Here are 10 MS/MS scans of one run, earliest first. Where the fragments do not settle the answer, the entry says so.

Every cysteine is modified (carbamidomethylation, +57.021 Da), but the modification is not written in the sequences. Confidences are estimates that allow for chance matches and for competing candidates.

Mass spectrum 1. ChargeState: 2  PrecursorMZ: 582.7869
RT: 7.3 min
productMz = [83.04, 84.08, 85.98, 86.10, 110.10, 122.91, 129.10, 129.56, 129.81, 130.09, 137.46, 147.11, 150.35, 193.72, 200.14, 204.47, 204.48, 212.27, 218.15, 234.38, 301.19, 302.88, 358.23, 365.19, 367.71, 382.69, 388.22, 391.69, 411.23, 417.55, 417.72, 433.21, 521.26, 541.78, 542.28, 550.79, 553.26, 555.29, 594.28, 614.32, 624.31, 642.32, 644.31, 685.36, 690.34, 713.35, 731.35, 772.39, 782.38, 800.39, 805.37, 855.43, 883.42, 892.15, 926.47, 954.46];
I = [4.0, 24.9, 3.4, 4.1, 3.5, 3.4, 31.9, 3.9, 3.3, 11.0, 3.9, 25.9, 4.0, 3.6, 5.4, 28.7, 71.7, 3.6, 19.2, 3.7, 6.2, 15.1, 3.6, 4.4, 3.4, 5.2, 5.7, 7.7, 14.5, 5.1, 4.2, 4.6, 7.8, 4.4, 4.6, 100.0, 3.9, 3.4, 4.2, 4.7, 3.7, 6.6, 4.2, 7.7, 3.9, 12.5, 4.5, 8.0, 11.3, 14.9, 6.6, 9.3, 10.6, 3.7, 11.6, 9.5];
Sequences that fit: {"[Delta:H(2)C(2)]-RLDSGSASM[Oxidation]AK": "80%"}
Peak labels: Imm-K-17 at 84.08 | Imm-L/I at 86.10 | y1-18 at 129.10 | y1-17 at 130.09 | y1 at 147.11 | y2-18 at 200.14 | y2 at 218.15 | y3-64 at 301.19 | y3 at 365.19 | y4-64 at 388.22 | b8-18^2 at 391.69 | b3 at 411.23 | p-64^2 at 550.79 | b5 at 555.29 | a6 at 614.32 | b6-18 at 624.31 | b6 at 642.32 | a7 at 685.36 | y8-64 at 690.34 | b7 at 713.35 | a8 at 772.39 | b8-18 at 782.38 | b8 at 800.39 | y9-64 at 805.37 | b9-64 at 883.42 | b10-64 at 954.46

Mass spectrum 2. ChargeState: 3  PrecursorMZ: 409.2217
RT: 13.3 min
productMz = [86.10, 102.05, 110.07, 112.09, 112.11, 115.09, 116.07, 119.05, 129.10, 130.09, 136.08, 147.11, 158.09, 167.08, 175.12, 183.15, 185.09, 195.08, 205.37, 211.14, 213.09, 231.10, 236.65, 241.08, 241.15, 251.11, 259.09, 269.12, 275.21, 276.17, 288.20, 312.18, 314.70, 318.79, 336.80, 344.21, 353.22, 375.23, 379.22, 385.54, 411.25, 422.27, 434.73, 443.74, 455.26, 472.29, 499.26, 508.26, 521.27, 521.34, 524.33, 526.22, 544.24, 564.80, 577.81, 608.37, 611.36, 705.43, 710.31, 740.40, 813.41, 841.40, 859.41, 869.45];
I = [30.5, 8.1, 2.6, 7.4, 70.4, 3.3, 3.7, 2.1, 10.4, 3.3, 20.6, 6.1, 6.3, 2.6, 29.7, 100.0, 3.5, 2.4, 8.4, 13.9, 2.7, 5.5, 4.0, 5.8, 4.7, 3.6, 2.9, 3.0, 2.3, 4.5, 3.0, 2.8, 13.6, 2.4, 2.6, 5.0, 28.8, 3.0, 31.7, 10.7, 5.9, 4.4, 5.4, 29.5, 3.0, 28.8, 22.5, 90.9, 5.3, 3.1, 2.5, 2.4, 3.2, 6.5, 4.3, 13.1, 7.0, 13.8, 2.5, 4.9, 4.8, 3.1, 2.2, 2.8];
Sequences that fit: {"[Delta:H(2)C(2)]-ALEEERPSLR": "85%"}
Calculated monoisotopic mass: 1224.6462 Da
Peak labels: Imm-L/I at 86.10 | Imm-E at 102.05 | Imm-R-17 at 112.09 | y1-17 at 158.09 | int(PS-18) at 167.08 | y1 at 175.12 | a2 at 183.15 | int(PS) at 185.09 | b2 at 211.14 | int(EE-28) at 231.10 | y4^2 at 236.65 | int(EE-18) at 241.08 | int(EE) at 259.09 | y2 at 288.20 | y5^2 at 314.70 | y3 at 375.23 | y6^2 at 379.22 | y7-18^2 at 434.73 | y7^2 at 443.74 | y4-17 at 455.26 | y4 at 472.29 | y8-18^2 at 499.26 | y8^2 at 508.26 | int(EEER) at 544.24 | y9^2 at 564.80 | y5-17 at 611.36 | y6-17 at 740.40 | y7-17 at 869.45

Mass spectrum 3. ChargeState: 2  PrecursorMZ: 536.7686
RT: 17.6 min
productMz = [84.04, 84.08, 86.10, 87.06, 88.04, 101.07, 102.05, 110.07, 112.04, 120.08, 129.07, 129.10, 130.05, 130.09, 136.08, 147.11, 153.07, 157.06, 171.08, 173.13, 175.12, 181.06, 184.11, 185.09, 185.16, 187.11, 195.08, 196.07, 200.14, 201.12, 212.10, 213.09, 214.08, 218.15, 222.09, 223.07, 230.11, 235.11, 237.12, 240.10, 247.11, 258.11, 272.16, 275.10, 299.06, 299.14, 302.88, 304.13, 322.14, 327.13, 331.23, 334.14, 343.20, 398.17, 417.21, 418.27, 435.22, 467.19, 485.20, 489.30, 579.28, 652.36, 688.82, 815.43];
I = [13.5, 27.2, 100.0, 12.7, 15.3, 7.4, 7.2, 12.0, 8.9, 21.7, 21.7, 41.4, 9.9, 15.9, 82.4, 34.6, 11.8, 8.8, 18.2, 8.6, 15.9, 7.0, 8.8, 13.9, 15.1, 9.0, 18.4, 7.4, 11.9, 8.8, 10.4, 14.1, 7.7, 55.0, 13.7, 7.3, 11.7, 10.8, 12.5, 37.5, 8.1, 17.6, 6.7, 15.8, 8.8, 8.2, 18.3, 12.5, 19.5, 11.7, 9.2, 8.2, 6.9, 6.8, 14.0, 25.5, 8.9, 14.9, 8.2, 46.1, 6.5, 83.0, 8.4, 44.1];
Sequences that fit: {"[Acetyl]-NTYYASIAK": "90%"}
Formula: C49H73N11O16 | Calculated monoisotopic mass: 1071.5237 Da
Peak labels: Imm-K-17 at 84.08 | Imm-L/I at 86.10 | Imm-N at 87.06 | a1 at 129.07 | y1-18 at 129.10 | y1-17 at 130.09 | Imm-Y at 136.08 | y1 at 147.11 | b1 at 157.06 | y2-18 at 200.14 | y2-17 at 201.12 | y2 at 218.15 | a2 at 230.11 | int(YA) at 235.11 | b2-18 at 240.10 | b2 at 258.11 | int(ASI) at 272.16 | int(YY-28) at 299.14 | int(YAS-18) at 304.13 | int(YAS) at 322.14 | int(YY) at 327.13 | y3 at 331.23 | int(ASIA) at 343.20 | int(YYA) at 398.17 | y4 at 418.27 | int(YASI) at 435.22 | int(YYAS) at 485.20 | y5 at 489.30 | y6 at 652.36 | y7 at 815.43

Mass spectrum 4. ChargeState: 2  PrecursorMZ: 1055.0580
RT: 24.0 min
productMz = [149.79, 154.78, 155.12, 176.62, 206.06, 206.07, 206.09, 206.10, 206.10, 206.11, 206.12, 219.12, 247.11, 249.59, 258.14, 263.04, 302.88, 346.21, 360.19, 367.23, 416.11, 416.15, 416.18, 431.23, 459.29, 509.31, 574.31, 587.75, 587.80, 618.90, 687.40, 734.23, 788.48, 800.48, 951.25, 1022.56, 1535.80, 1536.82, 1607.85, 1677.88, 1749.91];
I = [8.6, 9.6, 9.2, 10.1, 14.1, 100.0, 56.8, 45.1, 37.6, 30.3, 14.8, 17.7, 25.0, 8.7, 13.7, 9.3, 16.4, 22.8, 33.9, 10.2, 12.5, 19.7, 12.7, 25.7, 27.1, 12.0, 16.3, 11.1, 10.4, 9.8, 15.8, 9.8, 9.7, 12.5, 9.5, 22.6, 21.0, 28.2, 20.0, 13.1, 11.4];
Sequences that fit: {"M[Oxidation]VLAAAGGVEHQQLLDLAQK with an M+1 precursor": "60%", "M[Oxidation]VLAAAGGVEHQQ[Deamidated]LLDLAQK": "15%", "M[Oxidation]VLAAAGGVEHQ[Deamidated]QLLDLAQK": "10%"}
Peak labels for the first candidate: a2 at 219.12 | b2 at 247.11 | y2-17 at 258.14 | y3 at 346.21 | b3 at 360.19 | b4-64 at 367.23 | b4 at 431.23 | y4 at 459.29 | b6-64 at 509.31 | y5 at 574.31 | y6 at 687.40 | y7 at 800.48 | p-64^2 at 1022.56 | y14 at 1535.80 | y14 13C at 1536.82 | y16 at 1677.88

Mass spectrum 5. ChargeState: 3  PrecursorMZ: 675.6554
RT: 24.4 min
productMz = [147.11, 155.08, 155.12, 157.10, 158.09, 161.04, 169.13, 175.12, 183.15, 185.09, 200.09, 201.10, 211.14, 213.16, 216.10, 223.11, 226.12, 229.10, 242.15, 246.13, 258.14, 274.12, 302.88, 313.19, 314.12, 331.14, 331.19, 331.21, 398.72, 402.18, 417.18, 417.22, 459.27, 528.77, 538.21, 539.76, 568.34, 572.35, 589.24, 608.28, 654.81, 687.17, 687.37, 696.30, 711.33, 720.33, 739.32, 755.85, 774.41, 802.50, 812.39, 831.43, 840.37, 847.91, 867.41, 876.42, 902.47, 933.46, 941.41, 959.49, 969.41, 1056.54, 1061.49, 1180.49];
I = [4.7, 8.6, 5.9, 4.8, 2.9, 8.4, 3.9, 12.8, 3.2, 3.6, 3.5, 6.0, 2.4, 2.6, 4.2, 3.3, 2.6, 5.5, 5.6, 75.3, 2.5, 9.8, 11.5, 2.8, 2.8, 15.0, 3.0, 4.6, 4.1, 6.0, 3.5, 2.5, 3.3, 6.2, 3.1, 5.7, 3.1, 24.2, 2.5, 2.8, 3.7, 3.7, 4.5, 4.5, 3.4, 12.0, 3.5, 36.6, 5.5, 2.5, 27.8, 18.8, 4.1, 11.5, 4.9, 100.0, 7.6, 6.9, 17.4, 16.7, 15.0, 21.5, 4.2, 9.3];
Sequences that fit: {"CIGAIAMTEPGAGSDLQGVR, carrying a sodium ion in place of a proton (+21.982 Da) at an undetermined site": "90%"}
Peak labels: int(PG) at 155.08 | int(GV) at 157.10 | y1-17 at 158.09 | y1 at 175.12 | int(AGS) at 216.10 | int(PGA) at 226.12 | int(LQ) at 242.15 | a2 at 246.13 | b2 at 274.12 | int(GAIA) at 313.19 | b3 at 331.14 | y3 at 331.21 | b4 at 402.18 | int(IAMT) at 417.22 | y4 at 459.27 | y11^2 at 528.77 | y5 at 572.35 | y13^2 at 654.81 | y6 at 687.37 | y14^2 at 720.33 | y15^2 at 755.85 | y7 at 774.41 | y16^2 at 812.39 | y8 at 831.43 | y17^2 at 847.91 | y18-18^2 at 867.41 | y18^2 at 876.42 | y9 at 902.47 | a9 at 941.41 | y10 at 959.49 | b9 at 969.41 | y11 at 1056.54

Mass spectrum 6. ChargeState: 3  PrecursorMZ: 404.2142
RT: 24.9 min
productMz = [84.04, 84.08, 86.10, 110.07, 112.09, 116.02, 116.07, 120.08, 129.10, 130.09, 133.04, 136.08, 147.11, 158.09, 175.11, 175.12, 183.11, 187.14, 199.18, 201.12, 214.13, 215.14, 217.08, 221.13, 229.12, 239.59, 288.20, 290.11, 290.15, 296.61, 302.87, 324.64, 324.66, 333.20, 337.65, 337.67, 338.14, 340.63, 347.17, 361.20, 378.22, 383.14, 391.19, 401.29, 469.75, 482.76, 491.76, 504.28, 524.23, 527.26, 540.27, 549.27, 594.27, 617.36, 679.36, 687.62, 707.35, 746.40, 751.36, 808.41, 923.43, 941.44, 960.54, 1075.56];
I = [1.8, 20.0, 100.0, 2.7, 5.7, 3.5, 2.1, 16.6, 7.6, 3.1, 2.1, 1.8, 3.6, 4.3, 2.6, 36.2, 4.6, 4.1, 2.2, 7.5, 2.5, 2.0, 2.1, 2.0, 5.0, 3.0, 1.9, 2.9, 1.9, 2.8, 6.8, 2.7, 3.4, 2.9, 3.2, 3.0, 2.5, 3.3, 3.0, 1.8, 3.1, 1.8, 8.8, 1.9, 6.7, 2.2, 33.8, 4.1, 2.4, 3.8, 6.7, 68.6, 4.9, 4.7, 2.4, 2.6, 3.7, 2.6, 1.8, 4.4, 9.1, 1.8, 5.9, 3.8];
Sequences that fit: {"IDTIEIITDR, carrying a sodium ion in place of a proton (+21.982 Da) at an undetermined site": "90%"}
Peak labels: Imm-E-18 at 84.04 | Imm-L/I at 86.10 | Imm-R-17 at 112.09 | y1-17 at 158.09 | y1 at 175.12 | int(TI-28) at 187.14 | int(TI) at 215.14 | int(TD) at 217.08 | y2 at 290.15 | y3 at 391.19 | y4 at 504.28 | y9-18^2 at 540.27 | y9^2 at 549.27 | b5 at 594.27 | y5 at 617.36 | a6 at 679.36 | b6 at 707.35 | y6 at 746.40 | y8 at 960.54

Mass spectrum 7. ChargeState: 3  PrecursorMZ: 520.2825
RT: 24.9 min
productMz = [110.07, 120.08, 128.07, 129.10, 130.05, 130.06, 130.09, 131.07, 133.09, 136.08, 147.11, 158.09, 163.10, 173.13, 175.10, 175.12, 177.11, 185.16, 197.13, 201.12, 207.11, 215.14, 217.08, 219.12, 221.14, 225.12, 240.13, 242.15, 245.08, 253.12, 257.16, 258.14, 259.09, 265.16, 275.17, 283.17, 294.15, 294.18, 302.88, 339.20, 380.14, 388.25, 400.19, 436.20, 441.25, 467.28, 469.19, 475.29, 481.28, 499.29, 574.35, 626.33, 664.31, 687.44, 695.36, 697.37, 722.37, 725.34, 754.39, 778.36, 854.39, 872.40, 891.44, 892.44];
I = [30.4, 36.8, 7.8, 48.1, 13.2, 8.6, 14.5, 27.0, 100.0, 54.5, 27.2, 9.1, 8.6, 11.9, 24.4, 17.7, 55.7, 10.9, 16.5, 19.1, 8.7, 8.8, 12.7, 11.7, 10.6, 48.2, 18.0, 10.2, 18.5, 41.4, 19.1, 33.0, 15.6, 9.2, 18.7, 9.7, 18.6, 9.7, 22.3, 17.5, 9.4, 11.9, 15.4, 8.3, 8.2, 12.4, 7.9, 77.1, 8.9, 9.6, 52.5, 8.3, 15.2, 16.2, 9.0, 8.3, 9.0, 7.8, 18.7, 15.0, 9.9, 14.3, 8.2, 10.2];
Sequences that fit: {"[Acetyl]-SKQLEDELVSLQK": "85%"}
Formula: C67H115N17O25 | Calculated monoisotopic mass: 1557.8250 Da
Peak labels: y1-18 at 129.10 | b1 at 130.05 | y1-17 at 130.09 | y1 at 147.11 | b2-18 at 240.13 | y2-18 at 257.16 | b2 at 258.14 | y2 at 275.17 | y3 at 388.25 | y4 at 475.29 | b4-18 at 481.28 | b4 at 499.29 | y5 at 574.35 | y6 at 687.44 | b6-18 at 725.34 | b7-18 at 854.39 | b7 at 872.40

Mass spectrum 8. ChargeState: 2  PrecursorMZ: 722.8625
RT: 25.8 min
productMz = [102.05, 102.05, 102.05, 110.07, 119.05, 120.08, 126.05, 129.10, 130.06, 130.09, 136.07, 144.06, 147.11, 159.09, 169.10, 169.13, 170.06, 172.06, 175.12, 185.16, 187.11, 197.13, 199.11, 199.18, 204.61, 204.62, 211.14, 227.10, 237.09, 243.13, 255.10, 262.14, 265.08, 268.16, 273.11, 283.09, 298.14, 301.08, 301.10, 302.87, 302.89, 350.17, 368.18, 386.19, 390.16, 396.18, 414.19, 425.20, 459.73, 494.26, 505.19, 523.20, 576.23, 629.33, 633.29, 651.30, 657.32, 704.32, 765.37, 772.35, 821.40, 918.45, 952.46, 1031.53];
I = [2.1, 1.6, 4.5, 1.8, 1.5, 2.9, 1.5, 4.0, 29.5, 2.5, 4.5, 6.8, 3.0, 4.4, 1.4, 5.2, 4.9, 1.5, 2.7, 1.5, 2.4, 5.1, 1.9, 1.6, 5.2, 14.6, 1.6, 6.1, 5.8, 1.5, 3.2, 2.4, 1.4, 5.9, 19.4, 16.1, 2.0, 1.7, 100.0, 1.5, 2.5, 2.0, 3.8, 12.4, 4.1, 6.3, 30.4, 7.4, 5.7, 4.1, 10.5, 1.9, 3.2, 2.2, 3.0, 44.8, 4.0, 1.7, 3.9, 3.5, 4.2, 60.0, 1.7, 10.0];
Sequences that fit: {"[Acetyl]-EEIIPVAPEYDK": "90%"}
Formula: C66H101N13O23 | Calculated monoisotopic mass: 1443.7133 Da
Peak labels: Imm-E at 102.05 | y1-18 at 129.10 | y1-17 at 130.09 | Imm-Y at 136.07 | a1 at 144.06 | y1 at 147.11 | int(AP) at 169.10 | int(PV-28) at 169.13 | b1 at 172.06 | int(PV) at 197.13 | int(PE-28) at 199.11 | int(IP) at 211.14 | int(PE) at 227.10 | int(EI) at 243.13 | y2 at 262.14 | int(PVA) at 268.16 | a2 at 273.11 | b2-18 at 283.09 | int(APE) at 298.14 | b2 at 301.10 | a3 at 386.19 | int(PEY) at 390.16 | b3-18 at 396.18 | b3 at 414.19 | y3 at 425.20 | y8^2 at 459.73 | int(PVAPE) at 494.26 | int(PEYD) at 505.19 | y5-18 at 633.29 | y5 at 651.30 | int(PVAPEY) at 657.32 | y6-18 at 704.32 | y7 at 821.40 | y8 at 918.45 | y9 at 1031.53

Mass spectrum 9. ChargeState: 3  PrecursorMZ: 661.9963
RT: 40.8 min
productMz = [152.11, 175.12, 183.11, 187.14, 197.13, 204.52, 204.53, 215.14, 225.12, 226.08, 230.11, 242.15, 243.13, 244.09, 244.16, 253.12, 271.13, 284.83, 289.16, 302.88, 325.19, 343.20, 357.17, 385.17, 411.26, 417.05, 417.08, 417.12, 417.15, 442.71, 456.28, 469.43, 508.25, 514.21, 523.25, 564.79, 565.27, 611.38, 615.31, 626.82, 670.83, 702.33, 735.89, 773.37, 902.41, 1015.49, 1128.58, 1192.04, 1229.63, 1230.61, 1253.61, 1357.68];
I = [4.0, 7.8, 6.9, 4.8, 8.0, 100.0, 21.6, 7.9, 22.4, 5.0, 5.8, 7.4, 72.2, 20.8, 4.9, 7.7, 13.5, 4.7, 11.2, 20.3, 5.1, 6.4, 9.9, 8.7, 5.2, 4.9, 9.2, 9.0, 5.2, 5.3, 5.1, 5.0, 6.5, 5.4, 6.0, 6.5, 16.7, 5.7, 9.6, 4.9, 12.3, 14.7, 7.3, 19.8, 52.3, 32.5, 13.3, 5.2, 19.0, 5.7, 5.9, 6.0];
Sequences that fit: {"[Acetyl]-DLNELQTLIEAHFENR": "80%"}
Peak labels: y1 at 175.12 | int(TL-28) at 187.14 | int(TL-18) at 197.13 | int(TL) at 215.14 | int(NE-18) at 226.08 | int(QT) at 230.11 | int(LQ) at 242.15 | a2 at 243.13 | int(NE) at 244.09 | b2-18 at 253.12 | b2 at 271.13 | y2 at 289.16 | int(LQT-18) at 325.19 | int(LQT) at 343.20 | a3 at 357.17 | b3 at 385.17 | y7-18^2 at 442.71 | int(LQTL) at 456.28 | y8^2 at 508.25 | b4 at 514.21 | y9^2 at 564.79 | y4 at 565.27 | y10^2 at 615.31 | y11-17^2 at 670.83 | y5 at 702.33 | y12^2 at 735.89 | y6 at 773.37 | y7 at 902.41 | y8 at 1015.49 | y9 at 1128.58 | y10 at 1229.63 | y11 at 1357.68

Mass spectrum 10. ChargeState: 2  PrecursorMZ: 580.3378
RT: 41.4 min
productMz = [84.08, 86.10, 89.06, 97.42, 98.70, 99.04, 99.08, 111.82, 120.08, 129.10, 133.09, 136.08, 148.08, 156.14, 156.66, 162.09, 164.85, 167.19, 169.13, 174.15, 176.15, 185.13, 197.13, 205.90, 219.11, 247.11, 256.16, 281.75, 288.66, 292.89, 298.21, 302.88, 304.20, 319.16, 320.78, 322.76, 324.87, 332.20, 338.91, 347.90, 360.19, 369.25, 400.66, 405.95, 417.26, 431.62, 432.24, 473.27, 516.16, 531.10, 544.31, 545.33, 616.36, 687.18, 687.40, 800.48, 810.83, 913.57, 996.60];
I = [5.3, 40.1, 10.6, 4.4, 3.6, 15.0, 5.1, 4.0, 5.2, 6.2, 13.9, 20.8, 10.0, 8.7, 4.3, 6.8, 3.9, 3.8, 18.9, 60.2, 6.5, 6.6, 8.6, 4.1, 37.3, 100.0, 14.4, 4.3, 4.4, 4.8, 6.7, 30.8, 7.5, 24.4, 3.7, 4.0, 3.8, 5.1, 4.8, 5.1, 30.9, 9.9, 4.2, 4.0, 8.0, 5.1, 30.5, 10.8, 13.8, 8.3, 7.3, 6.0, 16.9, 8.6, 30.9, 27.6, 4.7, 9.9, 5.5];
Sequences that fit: {"[Delta:H(2)C(2)]-YGLLAAILGDK": "70%"}
Peak labels: Imm-K-17 at 84.08 | Imm-L/I at 86.10 | y1-18 at 129.10 | Imm-Y at 136.08 | a1 at 162.09 | int(LA) at 185.13 | a2 at 219.11 | b2 at 247.11 | int(LAA) at 256.16 | int(LLA) at 298.21 | y3 at 319.16 | a3 at 332.20 | b3 at 360.19 | int(LLAA) at 369.25 | y4 at 432.24 | b4 at 473.27 | b5 at 544.31 | y5 at 545.33 | y6 at 616.36 | y7 at 687.40 | y8 at 800.48 | y9 at 913.57

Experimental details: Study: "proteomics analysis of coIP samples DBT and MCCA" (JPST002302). The sample under study is from Mus musculus. Protease: trypsin. The instrument was Q Exactive, and the fragmentation method was HCD.